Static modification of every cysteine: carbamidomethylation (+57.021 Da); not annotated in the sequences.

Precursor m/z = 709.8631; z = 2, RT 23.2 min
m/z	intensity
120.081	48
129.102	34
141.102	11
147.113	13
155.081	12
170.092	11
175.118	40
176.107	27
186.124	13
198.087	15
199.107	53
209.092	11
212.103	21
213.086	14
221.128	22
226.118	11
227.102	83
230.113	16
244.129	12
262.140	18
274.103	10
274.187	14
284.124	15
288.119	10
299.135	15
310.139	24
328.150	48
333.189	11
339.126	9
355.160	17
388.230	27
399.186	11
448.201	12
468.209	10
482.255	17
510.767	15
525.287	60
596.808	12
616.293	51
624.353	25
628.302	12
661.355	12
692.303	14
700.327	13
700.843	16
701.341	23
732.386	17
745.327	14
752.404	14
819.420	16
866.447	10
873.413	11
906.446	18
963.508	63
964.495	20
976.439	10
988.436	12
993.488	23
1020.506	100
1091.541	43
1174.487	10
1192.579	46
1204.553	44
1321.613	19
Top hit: PETAGPNQVHNVR
Chance of being right: 99%
Other contenders: nothing close
Mods: none; Precursor error: +3.8 ppm; Intensity explained: 42%; Measured neutral mass: 1417.712 Da
Explained peaks: 227.102 [b2] | 963.508 [y8] | 525.287 [y4] | 199.107 [a2] | 328.150 [b3] | 175.118 [y1] | 388.230 [y3] | 624.353 [y5] | 310.139 [b3-H2O] | 701.341 [precursor-NH3²⁺] | 212.103 [internal TAG-H2O] | 482.255 [y8²⁺] | 700.843 [precursor-H2O²⁺] | 230.113 [internal TAG] | 510.767 [y9²⁺] | 752.404 [y6] | 274.187 [y2] | 596.808 [y11²⁺] | 226.118 [internal AGP] | 399.186 [b4] | 209.092 [b2-H2O] | 866.447 [y7]

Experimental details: The sample was sourced from Homo sapiens. Sample details: clinical group: histologically normal; time: adult; material: CD8+ T cells; extract: basic reversed-phase peptide fractionation; method: basic reversed-phase fractionation, LTQ Orbitrap Elite; fraction: 15. MS2 fragmentation method: HCD.